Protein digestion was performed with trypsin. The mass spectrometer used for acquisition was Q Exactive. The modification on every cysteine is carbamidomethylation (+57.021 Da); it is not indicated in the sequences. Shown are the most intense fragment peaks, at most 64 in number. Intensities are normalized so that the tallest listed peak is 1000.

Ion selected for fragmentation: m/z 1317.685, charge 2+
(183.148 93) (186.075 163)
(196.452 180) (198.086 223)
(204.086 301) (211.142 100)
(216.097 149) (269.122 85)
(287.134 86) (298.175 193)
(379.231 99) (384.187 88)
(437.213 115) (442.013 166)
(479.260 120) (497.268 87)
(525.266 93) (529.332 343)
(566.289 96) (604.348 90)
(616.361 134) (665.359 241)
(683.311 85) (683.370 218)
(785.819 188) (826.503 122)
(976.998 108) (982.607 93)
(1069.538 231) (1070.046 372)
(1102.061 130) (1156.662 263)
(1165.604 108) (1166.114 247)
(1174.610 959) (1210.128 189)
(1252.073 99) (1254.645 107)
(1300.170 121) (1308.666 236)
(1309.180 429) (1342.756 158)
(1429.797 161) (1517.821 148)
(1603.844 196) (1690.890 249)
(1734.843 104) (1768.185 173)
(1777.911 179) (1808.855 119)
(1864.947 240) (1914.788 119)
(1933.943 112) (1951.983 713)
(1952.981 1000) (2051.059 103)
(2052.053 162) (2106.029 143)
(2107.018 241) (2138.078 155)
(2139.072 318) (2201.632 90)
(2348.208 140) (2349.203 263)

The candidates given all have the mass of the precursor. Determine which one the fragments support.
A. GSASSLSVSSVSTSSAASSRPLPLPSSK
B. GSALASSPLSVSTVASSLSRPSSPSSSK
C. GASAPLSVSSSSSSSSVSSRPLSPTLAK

C, namely GASAPLSVSSSSSSSSVSSRPLSPTLAK. b and y ions matched in the spectrum: 2 for A, 2 for B and 26 for C.

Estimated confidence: 99%
Fragment assignments: {"y5": 529.33, "y6": 616.36, "y8": 826.50, "y9": 982.61, "y11": 1156.66, "y13": 1342.76, "y14": 1429.80, "y16": 1603.84, "y17": 1690.89, "y18": 1777.91, "y19": 1864.95, "y20": 1951.98, "y21": 2051.06, "y22": 2138.08, "y22 2+": 1069.54, "y24": 2348.21, "y24 2+": 1174.61, "y25 2+": 1210.13, "b3": 216.10, "b4": 287.13, "b5": 384.19, "b6": 497.27, "b8": 683.37, "b20": 1808.86, "b23": 2106.03, "b24 2+": 1102.06, "y24-H2O 2+": 1165.60, "y24-NH3 2+": 1166.11, "b3-H2O": 198.09, "b4-H2O": 269.12, "b6-H2O": 479.26, "b7-H2O": 566.29, "b8-H2O": 665.36, "prec-H2O 2+": 1308.67, "prec-NH3 2+": 1309.18, "PL-CO internal": 183.15, "PL internal": 211.14, "PLS internal": 298.18, "y22 2+ 13C": 1070.05, "y20 13C": 1952.98, "y21 13C": 2052.05, "b23 13C": 2107.02, "y22 13C": 2139.07, "y24 13C": 2349.20}